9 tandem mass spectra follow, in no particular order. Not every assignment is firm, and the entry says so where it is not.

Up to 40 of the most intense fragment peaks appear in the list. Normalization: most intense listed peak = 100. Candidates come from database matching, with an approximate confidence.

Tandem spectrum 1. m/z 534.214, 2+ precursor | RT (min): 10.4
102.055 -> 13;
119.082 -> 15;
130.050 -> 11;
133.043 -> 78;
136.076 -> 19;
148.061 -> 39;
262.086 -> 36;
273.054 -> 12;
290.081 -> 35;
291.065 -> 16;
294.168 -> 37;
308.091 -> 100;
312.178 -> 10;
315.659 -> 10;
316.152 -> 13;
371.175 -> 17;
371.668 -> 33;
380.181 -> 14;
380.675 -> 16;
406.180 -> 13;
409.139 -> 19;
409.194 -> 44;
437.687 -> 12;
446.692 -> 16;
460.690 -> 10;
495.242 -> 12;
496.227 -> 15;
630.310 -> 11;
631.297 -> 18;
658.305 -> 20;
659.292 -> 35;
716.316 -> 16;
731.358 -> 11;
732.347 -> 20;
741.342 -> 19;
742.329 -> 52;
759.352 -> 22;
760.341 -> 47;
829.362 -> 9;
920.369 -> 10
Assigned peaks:
imm. E 102.055
y1-H2O 130.050
imm. C(cam) 133.043
imm. Y 136.076
y1 148.061
internal TC(cam) 262.086
y2-H2O 290.081
b2 294.168
y2 308.091
b6-H2O^2 371.668
b6^2 380.675
y3 409.139
b3 409.194
b7^2 460.690
b4 496.227
a5 631.297
b5 659.292
a6 732.347
b6-H2O 742.329
b6 760.341
b7 920.369
First choice: RHN(deam)SYTC(cam)E
Chance of being right: 99%
Runners-up: none
Calculated mass: 1066.4138 Da
Intensity explained: 72%
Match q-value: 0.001
Observed mass: 1066.413 Da
Residues the ladder does not order: R1-H2

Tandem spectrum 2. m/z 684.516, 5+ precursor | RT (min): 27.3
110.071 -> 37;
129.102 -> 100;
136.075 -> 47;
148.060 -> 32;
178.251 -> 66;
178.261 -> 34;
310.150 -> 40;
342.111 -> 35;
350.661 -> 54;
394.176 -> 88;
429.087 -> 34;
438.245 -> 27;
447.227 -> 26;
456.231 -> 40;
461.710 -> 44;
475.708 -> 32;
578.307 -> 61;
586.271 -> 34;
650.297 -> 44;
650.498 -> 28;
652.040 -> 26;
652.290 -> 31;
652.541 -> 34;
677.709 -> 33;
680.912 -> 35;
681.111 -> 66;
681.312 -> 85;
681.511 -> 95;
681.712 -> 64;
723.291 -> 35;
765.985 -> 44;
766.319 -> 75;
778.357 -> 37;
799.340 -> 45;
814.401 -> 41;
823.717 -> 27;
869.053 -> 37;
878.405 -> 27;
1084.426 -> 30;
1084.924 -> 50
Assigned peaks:
imm. H 110.071
imm. Y 136.075
y1 148.060
internal ATH 310.150
b5^2 350.661
b6^2 394.176
internal ATHK 438.245
b7^2 475.708
b4 586.271
parent-H2O^5 680.912
parent-NH3^5 681.111
parent-NH3^5 iso1 681.312
parent-NH3^5 iso2 681.511
parent-NH3^5 iso3 681.712
y21^3 823.717
First choice: YERHNSYTC(cys)EATHKTSTSPIVKSFNRNE
Chance of being right: 30%
Runners-up: something unlisted [70%]
Observed mass: 3417.544 Da

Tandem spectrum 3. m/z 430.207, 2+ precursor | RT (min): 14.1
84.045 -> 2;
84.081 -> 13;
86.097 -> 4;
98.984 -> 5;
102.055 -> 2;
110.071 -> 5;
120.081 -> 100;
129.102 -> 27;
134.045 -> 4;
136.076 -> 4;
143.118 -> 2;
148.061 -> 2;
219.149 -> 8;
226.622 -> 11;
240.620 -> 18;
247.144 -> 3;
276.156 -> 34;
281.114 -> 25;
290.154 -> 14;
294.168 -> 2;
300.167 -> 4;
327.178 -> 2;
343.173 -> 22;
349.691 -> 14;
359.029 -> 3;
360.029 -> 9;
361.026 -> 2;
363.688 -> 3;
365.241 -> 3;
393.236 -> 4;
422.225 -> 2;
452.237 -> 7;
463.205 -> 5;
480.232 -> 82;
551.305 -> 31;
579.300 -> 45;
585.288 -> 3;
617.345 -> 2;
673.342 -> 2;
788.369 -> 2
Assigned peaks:
imm. H 110.071
imm. F 120.081
y1 134.045
internal VF-CO 219.149
b4^2 240.620
internal VF 247.144
y2 281.114
b5^2 290.154
internal RH 294.168
b3 343.173
b6^2 363.688
internal RHV 393.236
a4 452.237
b4-NH3 463.205
b4 480.232
a5 551.305
b5 579.300
y5 673.342
y6 788.369
First choice: ADRHVFD
Chance of being right: 99%
Runners-up: none
Calculated mass: 858.3984 Da
Intensity explained: 72%
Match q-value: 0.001
Organism: Homo sapiens
Observed mass: 858.399 Da
Residues the ladder does not order: none

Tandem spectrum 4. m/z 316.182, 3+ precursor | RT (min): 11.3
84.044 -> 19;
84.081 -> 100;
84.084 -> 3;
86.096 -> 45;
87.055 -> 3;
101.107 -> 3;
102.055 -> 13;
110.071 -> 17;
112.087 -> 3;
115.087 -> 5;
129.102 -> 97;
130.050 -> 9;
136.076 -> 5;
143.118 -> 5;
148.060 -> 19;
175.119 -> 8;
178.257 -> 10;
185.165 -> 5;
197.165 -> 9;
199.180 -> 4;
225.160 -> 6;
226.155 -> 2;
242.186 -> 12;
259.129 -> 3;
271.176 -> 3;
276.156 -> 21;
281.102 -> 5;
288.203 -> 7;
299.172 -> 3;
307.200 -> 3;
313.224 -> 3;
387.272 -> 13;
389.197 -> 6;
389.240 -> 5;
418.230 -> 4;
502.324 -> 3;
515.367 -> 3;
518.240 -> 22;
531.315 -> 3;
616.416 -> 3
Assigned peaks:
imm. K-NH3 84.081
imm. L/I 86.096
imm. N 87.055
imm. K 101.107
imm. R-NH3 112.087
y1 175.119
y2-NH3 271.176
y2 288.203
y3 387.272
y4 515.367
y5 616.416
First choice: TNDTKVLR
Chance of being right: 98%
Runners-up: none
Calculated mass: 945.5243 Da
Intensity explained: 37%
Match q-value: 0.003
Organism: Homo sapiens
Observed mass: 945.524 Da
Residues the ladder does not order: T1-D3

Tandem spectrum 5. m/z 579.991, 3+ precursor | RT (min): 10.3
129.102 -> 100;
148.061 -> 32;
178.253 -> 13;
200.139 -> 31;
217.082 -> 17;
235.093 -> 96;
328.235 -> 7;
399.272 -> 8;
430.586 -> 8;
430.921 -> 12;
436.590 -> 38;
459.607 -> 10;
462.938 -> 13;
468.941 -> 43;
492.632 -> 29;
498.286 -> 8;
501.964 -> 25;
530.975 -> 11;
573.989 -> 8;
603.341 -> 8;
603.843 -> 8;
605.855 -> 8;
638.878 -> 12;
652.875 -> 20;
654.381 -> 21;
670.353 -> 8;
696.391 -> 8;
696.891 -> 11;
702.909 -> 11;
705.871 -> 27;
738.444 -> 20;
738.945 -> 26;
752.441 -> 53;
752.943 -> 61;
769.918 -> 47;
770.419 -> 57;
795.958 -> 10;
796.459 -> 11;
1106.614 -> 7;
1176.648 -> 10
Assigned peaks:
y1 148.061
b2 200.139
y2-H2O 217.082
y2 235.093
b3 328.235
b4 399.272
parent-H2O^3 573.989
b13^2 605.855
b14^2 654.381
y14^2 670.353
b15^2 702.909
y15^2 705.871
b16^2 752.441
b16^2 iso1 752.943
y16^2 769.918
y16^2 iso1 770.419
b17^2 795.958
b17^2 iso1 796.459
First choice: AKKAGGTPRKASGPPVSE
Chance of being right: 90%
Runners-up: none
Calculated mass: 1736.9533 Da
Intensity explained: 54%
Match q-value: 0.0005
Organism: Homo sapiens
Observed mass: 1736.951 Da
Residues the ladder does not order: A1-K2, G5-G13

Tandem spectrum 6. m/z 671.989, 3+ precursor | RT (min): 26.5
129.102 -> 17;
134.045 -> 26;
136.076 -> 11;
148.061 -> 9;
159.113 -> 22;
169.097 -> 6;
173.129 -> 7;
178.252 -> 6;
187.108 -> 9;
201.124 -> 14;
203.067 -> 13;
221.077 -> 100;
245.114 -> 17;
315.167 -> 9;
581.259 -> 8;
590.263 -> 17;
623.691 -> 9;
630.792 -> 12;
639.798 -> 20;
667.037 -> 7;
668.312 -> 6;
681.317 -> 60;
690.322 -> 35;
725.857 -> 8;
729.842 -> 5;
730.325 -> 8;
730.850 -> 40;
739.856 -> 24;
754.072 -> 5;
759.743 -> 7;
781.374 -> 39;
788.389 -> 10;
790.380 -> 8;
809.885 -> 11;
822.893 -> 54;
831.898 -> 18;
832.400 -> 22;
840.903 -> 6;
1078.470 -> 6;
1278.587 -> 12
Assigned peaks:
y1 134.045
imm. Y 136.076
a2 159.113
b2-H2O 169.097
internal TV-CO 173.129
b2 187.108
internal TV 201.124
y2-H2O 203.067
y2 221.077
b3 315.167
b10-H2O^2 581.259
b10^2 590.263
b11-H2O^2 630.792
b11^2 639.798
b12-H2O^2 681.317
b12^2 690.322
b13-H2O^2 730.850
b13^2 739.856
b14-H2O^2 781.374
b14^2 790.380
b15-H2O^2 831.898
b15-H2O^2 iso1 832.400
b15^2 840.903
b9 1078.470
b11 1278.587
First choice: SVQYDHPNHTVTVTTISD
Chance of being right: 99%
Runners-up: none
Calculated mass: 2012.9439 Da
Intensity explained: 75%
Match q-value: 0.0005
Organism: Homo sapiens
Observed mass: 2012.945 Da
Residues the ladder does not order: S1-V2, Y4-H9

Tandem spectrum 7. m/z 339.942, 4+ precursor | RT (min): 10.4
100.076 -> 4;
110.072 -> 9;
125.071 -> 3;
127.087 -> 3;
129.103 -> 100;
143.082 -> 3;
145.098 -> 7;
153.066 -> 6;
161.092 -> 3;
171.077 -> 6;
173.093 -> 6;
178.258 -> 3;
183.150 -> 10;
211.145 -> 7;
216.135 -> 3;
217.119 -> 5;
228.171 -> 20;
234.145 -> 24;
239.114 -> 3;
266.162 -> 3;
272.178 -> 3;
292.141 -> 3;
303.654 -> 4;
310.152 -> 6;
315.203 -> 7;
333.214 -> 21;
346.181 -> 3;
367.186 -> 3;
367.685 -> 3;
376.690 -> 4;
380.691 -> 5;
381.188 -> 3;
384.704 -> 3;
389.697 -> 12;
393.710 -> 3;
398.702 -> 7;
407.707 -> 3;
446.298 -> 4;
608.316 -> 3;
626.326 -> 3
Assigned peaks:
imm. H 110.072
a2 145.098
b2 173.093
y2-H2O 216.135
y2-NH3 217.119
y2 234.145
y5^2 272.178
b3-H2O 292.141
b3 310.152
y3-H2O 315.203
y3 333.214
b8-H2O^2 398.702
b8^2 407.707
y4 446.298
b6-H2O 608.316
b6 626.326
First choice: ATHKTSTSPIVKS
Chance of being right: 99%
Runners-up: none
Calculated mass: 1355.7409 Da
Intensity explained: 35%
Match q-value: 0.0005
Observed mass: 1355.739 Da
Residues the ladder does not order: A1-T2, K4-S6, T7-S8, K12-S13

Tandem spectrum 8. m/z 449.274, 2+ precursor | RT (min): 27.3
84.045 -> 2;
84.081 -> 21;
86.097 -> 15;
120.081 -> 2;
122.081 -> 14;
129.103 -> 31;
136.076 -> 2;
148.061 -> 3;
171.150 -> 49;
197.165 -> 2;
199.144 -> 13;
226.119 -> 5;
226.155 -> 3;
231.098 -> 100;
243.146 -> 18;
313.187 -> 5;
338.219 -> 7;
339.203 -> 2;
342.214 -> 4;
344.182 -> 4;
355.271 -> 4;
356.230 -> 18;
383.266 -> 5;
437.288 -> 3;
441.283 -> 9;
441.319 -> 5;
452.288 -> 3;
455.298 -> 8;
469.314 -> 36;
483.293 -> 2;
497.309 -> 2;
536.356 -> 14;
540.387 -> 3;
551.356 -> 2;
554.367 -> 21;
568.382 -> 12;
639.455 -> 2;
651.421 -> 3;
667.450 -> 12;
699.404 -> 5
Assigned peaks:
imm. K-NH3 84.081
imm. L/I 86.097
a2 171.150
b2 199.144
y2 231.098
internal NK 243.146
b3 313.187
internal VNK 342.214
y3 344.182
internal KLI 355.271
internal NKL 356.230
b4 441.283
internal VNKL 455.298
internal NKLI 469.314
b5-H2O 536.356
b5 554.367
a6 639.455
b6 667.450
y6 699.404
First choice: VVNKLIPD
Chance of being right: 99%
Runners-up: none
Calculated mass: 896.5331 Da
Intensity explained: 76%
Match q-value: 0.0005
Organism: Homo sapiens
Observed mass: 896.533 Da
Residues the ladder does not order: P7-D8

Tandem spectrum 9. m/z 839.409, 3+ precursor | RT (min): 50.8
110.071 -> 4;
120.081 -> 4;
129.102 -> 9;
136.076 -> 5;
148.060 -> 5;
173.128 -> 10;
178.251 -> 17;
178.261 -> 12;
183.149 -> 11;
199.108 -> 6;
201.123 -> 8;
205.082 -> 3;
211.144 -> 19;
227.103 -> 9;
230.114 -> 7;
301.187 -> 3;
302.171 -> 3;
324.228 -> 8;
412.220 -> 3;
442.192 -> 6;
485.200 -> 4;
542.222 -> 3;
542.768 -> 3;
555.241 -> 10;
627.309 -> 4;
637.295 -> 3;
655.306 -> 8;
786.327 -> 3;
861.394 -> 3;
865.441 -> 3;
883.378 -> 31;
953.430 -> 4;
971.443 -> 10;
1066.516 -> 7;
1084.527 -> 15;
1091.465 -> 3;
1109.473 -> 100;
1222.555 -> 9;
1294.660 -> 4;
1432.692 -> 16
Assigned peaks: none
First choice: no confident match
Observed mass: 2515.205 Da

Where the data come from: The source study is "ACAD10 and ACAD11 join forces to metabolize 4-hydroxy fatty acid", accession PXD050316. The material is from Homo sapiens. The peptides come from proteins digested with Glu-C. Spectra were acquired by HCD fragmentation; the instrument was Orbitrap Fusion Lumos.